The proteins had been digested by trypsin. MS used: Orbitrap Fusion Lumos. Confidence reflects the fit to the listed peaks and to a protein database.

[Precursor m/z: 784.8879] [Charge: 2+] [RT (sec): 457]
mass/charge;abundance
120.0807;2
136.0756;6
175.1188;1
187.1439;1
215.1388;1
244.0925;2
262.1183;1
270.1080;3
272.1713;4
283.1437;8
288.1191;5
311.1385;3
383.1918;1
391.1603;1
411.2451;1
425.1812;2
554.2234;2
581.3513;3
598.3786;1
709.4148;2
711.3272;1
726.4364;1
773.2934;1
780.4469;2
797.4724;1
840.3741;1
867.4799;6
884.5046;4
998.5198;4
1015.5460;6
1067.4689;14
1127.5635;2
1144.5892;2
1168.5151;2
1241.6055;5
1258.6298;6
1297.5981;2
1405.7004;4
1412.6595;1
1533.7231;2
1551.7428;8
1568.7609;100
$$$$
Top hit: YFNEMSAQGLRPR [0.99]
PTMs: none
Theoretical neutral mass: 1567.7565 Da
Share of listed intensity explained: 80%
Bond coverage: 10 of 12
Labelled peaks:
- 1568.7609: p
- 283.1437: a2
- 1015.5460: y9
- 136.0756: Y immonium
- 867.4799: y8-17
- 1258.6298: y11
- 1241.6055: y11-17
- 272.1713: y2
- 1405.7004: y12
- 998.5198: y9-17
- 884.5046: y8
- 311.1385: b2
- 581.3513: y5-17
- 780.4469: y7-17
- 425.1812: b3
- 554.2234: b4
- 1127.5635: y10-17
- 120.0807: F immonium
- 1144.5892: y10
- 709.4148: y6-17
- 1297.5981: b11
- 797.4724: y7
- 175.1188: y1
- 598.3786: y5
- 391.1603: FNE internal
- 411.2451: y3-17
- 726.4364: y6